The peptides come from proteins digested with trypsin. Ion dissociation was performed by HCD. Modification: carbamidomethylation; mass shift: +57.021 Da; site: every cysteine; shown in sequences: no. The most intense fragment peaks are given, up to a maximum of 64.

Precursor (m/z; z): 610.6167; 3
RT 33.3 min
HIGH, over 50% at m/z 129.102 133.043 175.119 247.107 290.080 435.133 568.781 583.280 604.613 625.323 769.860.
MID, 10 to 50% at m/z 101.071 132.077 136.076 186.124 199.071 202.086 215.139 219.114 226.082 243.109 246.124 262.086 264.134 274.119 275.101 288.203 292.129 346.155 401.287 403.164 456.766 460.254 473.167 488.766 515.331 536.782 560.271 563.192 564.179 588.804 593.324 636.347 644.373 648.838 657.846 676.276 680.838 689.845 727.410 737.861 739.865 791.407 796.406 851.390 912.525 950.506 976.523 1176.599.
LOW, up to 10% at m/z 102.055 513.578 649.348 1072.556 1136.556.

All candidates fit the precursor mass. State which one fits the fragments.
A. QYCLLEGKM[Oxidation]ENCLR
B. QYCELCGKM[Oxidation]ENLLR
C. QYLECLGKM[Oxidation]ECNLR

QYCELCGKM[Oxidation]ENLLR, listed as B. A count of matched b and y ions gives 6 for A, 16 for B and 7 for C.

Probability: 99%
Labelled peaks: 133.043 immonium C(cam), 604.613 p-H2O 3+, 568.781 y(9) 2+, 435.133 b(3)-NH3, 175.119 y(1), 290.080 internal-CE, 625.323 y(10) 2+, 769.860 y(12) 2+, 536.782 y(9)-CH4SO 2+, 264.134 a(2), 727.410 y(6)-CH4SO, 136.076 immonium Y, 689.845 y(11) 2+, 644.373 y(5), 488.766 y(8) 2+, 791.407 y(6), 737.861 y(12)-CH4SO 2+, 515.331 y(4), 593.324 y(10)-CH4SO 2+, 186.124 internal-GK, 274.119 b(2)-H2O, 564.179 b(4)-NH3, 563.192 b(4)-H2O, 275.101 b(2)-NH3, 680.838 y(11)-H2O 2+, 657.846 y(11)-CH4SO 2+, 292.129 b(2), 976.523 y(8), 288.203 y(2), 912.525 y(8)-CH4SO, 676.276 b(5)-H2O, 403.164 internal-CEL, 101.071 a(1), 401.287 y(3), 346.155 internal-CGK, 262.086 internal-CE-CO, 560.271 y(9)-NH3 2+, 460.254 y(7) 2+, 456.766 y(8)-CH4SO 2+, 851.390 y(13) 2+, 102.055 immonium E, 513.578 y(12) 3+, 1072.556 y(9)-CH4SO, 1136.556 y(9)